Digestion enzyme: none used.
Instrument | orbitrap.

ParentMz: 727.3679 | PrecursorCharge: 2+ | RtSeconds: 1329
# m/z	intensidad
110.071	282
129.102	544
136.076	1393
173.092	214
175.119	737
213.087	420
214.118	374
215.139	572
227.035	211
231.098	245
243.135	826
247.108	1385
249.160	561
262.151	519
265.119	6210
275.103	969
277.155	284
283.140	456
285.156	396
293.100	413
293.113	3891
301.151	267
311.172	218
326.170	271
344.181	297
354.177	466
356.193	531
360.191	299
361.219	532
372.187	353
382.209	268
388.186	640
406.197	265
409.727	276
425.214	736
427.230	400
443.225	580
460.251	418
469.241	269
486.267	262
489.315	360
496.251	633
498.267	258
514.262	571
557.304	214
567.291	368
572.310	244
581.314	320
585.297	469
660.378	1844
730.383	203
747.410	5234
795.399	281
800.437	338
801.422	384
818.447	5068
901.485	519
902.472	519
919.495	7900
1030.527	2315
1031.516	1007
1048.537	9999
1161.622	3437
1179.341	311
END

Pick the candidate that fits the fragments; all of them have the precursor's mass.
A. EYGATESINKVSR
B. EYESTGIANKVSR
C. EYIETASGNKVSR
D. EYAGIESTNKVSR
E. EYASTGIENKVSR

(C)
Matched b and y ions per candidate: 7 for A, 7 for B, 15 for C, 7 for D and 7 for E.

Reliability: 99%
Peak annotations:
136.08: immonium Y
173.09: internal-TA
175.12: y1
213.09: internal-ET-18
215.14: internal-IE-28
231.10: internal-ET
243.14: internal-IE
249.16: internal-YI-28
262.15: y2
265.12: a2
275.10: b2-18
277.16: internal-YI
293.11: b2
326.17: internal-IET-18
344.18: internal-IET
361.22: y3
388.19: b3-18
406.20: b3
409.73: y8^2
460.25: y9^2
489.32: y4
572.31: y11-18^2
581.31: y11^2
660.38: y6
730.38: y7-17
747.41: y7
800.44: y8-18
801.42: y8-17
818.45: y8
901.49: y9-18
902.47: y9-17
919.50: y9
1030.53: y10-18
1031.52: y10-17
1048.54: y10
1161.62: y11